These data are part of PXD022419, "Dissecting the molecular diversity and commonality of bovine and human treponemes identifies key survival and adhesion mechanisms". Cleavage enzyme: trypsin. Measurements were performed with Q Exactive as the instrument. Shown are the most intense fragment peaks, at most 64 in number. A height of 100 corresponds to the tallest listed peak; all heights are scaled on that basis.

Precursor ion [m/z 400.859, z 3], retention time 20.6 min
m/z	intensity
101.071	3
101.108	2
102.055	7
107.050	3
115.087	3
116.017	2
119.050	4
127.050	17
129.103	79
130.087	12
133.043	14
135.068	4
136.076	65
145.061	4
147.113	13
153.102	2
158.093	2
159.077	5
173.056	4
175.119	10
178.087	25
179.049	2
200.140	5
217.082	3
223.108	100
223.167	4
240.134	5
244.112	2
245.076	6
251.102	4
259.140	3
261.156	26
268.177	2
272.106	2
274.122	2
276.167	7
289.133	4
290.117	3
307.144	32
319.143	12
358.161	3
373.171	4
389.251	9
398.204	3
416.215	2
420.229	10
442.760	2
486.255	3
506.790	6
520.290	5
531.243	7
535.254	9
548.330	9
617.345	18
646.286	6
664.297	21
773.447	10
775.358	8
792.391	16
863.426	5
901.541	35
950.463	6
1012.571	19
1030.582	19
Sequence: SYSAKEDIC[+57.0215]K (99%)
Modified residues: carbamidomethylation on C9
Chemical formula: C50H81N13O19S
Monoisotopic mass: 1199.5492 Da
From protein: Glycoside hydrolase (FUT82_05255, A0A0B7GQ98)
Protein positions: 6-15
Observed mass: 1199.555 Da
Stretches of unproven order: S1-Y2
Peak assignments:
101.071	3	unknown
101.108	2	immonium K
102.055	7	immonium E
107.050	3	unknown
115.087	3	unknown
116.017	2	unknown
119.050	4	unknown
127.050	17	unknown
129.103	79	y1-H2O
130.087	12	y1-NH3
133.043	14	immonium C(cam)
135.068	4	unknown
136.076	65	immonium Y
145.061	4	unknown
147.113	13	y1
153.102	2	unknown
158.093	2	unknown
159.077	5	internal SA
173.056	4	unknown
175.119	10	unknown
178.087	25	unknown
179.049	2	unknown
200.140	5	internal AK
217.082	3	internal ED-CO
223.108	100	a2
223.167	4	unknown
240.134	5	unknown
244.112	2	unknown
245.076	6	internal ED
251.102	4	b2
259.140	3	unknown
261.156	26	unknown
268.177	2	unknown
272.106	2	unknown
274.122	2	internal IC[+57.0215]
276.167	7	unknown
289.133	4	y2-H2O
290.117	3	y2-NH3
307.144	32	y2
319.143	12	unknown
358.161	3	internal EDI
373.171	4	internal KED
389.251	9	unknown
398.204	3	unknown
416.215	2	internal SAKE
420.229	10	y3
442.760	2	unknown
486.255	3	internal KEDI
506.790	6	unknown
520.290	5	unknown
531.243	7	unknown
535.254	9	y4
548.330	9	unknown
617.345	18	unknown
646.286	6	y5-H2O
664.297	21	y5
773.447	10	unknown
775.358	8	y6-NH3
792.391	16	y6
863.426	5	y7
901.541	35	unknown
950.463	6	y8
1012.571	19	unknown
1030.582	19	unknown
Probably mixed in: GDEKRPMLTR, charge 3, m/z 401.55; its peaks: 173.056 (b2) | 175.119 (y1) | 276.167 (y2) | 389.251 (y3) | 520.290 (y4) | 617.345 (y5) | 773.447 (y6) | 901.541 (y7) | 1030.582 (y8)